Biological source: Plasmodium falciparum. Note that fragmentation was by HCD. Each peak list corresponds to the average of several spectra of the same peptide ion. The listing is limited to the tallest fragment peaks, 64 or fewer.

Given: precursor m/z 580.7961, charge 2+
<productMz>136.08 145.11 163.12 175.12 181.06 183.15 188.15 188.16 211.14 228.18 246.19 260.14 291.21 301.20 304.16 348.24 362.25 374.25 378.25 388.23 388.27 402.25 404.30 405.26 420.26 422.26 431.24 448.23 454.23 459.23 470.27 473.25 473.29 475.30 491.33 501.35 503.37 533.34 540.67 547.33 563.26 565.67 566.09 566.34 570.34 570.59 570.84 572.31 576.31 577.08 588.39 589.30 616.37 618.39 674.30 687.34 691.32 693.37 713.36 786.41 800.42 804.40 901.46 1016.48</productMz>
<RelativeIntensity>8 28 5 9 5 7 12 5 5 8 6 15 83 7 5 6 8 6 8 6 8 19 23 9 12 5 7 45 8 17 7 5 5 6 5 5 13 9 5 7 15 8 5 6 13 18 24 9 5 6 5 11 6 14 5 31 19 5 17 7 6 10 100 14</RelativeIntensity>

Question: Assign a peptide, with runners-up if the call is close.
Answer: [iTRAQ4plex]-DPLQDIC[Carbamidomethyl]R
Estimated confidence: 99%

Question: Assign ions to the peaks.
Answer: 175.12 (y1+), 448.23 (y3+), 563.26 (y4+), 691.32 (y5+), 804.40 (y6+), 901.46 (y7+), 260.14 (b1+), 470.27 (b3+), 713.36 (b5+), 674.30 (y5-NH3+), 454.23 (internal PLQD), 145.11 (tag ion)

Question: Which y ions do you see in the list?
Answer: y1, y3, y4, y5, y6 and y7.

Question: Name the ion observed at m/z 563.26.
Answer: The peak at m/z 563.26 belongs to y4+, i.e. the last 4 residues (DICR), charge 1+.

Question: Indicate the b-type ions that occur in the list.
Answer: b1, b3 and b5.